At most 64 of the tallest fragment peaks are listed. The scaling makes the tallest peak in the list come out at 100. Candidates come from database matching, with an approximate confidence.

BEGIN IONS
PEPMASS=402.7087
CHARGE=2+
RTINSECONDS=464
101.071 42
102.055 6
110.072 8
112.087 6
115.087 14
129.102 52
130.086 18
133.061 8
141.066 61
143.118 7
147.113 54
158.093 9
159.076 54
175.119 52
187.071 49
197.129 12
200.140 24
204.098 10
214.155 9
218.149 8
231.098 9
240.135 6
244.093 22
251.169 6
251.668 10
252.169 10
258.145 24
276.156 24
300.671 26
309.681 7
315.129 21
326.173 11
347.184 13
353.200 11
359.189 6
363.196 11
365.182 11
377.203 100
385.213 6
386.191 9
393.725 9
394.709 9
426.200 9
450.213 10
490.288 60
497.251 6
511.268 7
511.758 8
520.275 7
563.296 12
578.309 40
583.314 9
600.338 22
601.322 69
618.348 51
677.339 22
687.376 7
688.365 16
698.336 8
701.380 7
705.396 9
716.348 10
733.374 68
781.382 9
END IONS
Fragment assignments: 147.113 -> y1; 276.156 -> y2; 377.203 -> y3; 490.288 -> y4; 618.348 -> y5; 733.374 -> y6; 187.071 -> b2; 315.129 -> b3; 129.102 -> y1-H2O; 130.086 -> y1-NH3; 258.145 -> y2-H2O; 359.189 -> y3-H2O; 600.338 -> y5-H2O; 601.322 -> y5-NH3; 300.671 -> y5-H2O++; 716.348 -> y6-NH3; 159.076 -> a2; 231.098 -> int. TE; 244.093 -> int. DQ; 101.071 -> immonium Q; 102.055 -> immonium E
Top hit: ADQITEK 99%
Modified residues: none
Elemental formula: C33H57N9O14
Calculated mass: 803.4025 Da
Error: +0.4 ppm
Matched intensity: 59%
Cleavages seen: 6 of 6
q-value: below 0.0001
Source protein: Trigger factor (tig, B2UQZ3)
Location: 295-301
Observed mass: 803.403 Da
Order not fixed by the main ion series: none

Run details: The sample was taken from Akkermansia muciniphila ATCC BAA-835. Recorded for this sample: strain: MucT (ATCC BAA-835); material: cells; medium: basal medium; treatment: vehicle control; time: 21 h. Enzyme used for proteolysis: trypsin. Fragmentation was carried out by HCD, with Orbitrap Exploris 480 as the instrument.